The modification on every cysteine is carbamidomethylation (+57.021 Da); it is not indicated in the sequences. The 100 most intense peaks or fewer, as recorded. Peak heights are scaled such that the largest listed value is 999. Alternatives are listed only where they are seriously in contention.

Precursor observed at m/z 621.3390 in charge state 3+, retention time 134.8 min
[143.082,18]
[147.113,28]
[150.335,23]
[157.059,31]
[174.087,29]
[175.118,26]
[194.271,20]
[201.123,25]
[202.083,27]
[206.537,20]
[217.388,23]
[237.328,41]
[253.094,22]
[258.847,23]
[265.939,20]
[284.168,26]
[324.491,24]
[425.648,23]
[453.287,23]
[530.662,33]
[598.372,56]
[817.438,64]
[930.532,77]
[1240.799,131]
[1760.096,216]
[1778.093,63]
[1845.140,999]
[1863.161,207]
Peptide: NSSLAGAAFLLFCLLHK
Confidence: probable, 90%
Runners-up: none
Calculated monoisotopic mass: 1860.9920 Da
Backbone bonds with an ion: 5 of 16
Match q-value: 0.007
Order not fixed by the main ion series: N1-S2, S3-L10, F12-L15
Peaks accounted for:
y1 147.113
a2 174.087
b2 202.083
y2 284.168
y6 817.438
y7 930.532

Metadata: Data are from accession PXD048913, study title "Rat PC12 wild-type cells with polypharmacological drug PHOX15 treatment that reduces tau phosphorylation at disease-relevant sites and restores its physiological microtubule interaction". The material is from Rattus norvegicus. Proteolytic enzyme: trypsin. Instrument | Q Exactive.